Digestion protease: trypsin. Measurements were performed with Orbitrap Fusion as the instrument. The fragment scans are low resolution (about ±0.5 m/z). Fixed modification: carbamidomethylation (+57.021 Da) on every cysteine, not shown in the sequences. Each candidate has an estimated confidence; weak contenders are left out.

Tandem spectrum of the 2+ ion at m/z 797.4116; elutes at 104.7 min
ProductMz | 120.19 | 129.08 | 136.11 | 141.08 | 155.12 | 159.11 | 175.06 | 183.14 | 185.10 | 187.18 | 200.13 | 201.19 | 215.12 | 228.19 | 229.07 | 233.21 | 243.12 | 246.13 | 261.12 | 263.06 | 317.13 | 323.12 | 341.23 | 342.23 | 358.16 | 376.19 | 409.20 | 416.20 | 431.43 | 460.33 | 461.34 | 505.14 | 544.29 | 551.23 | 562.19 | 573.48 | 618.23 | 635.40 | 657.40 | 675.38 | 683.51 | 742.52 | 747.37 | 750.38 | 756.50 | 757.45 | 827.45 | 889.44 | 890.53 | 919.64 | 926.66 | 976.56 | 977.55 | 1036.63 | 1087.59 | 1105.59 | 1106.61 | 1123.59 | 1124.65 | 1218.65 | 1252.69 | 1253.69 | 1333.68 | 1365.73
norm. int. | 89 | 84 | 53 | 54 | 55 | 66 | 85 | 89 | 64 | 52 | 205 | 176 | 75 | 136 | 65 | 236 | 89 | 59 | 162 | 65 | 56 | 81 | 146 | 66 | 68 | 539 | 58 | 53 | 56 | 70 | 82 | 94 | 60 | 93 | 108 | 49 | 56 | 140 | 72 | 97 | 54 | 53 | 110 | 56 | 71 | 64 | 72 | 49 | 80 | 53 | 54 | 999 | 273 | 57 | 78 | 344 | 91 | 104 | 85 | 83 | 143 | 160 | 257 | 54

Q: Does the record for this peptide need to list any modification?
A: No, nothing to report.

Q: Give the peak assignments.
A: y1+ = 175.06, y2+ = 246.13, y3+ = 409.20, y5+ = 635.40, y6+ = 750.38, y8+ = 976.56, y9+ = 1105.59, y10+ = 1218.65, y11+ = 1333.68, b2+ = 261.12, b3+ = 376.19, b5+ = 618.23, y2-H2O+ = 228.19, y9-H2O+ = 1087.59, y9-H2O++ = 544.29, b2-H2O+ = 243.12, b3-H2O+ = 358.16, a2+ = 233.21, a4+ = 461.34, imm. F = 120.19, imm. Y = 136.11, y8+ isotope = 977.55, y9+ isotope = 1106.61

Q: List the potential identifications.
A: LFDIEPEDLLYAR
Confidence: very strong, 99%
Could also be: none found

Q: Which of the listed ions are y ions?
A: y1, y2, y3, y5, y6, y8, y9, y10 and y11.

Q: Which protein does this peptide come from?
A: O-ureido-D-serine cyclo-ligase (MSMEI_3028, I7G1A1), residues 247 to 259; number of other genes with the same peptide: 1.

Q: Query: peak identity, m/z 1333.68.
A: Ion y11+ is the peak at m/z 1333.68: the last 11 residues (DIEPEDLLYAR), charge 1+.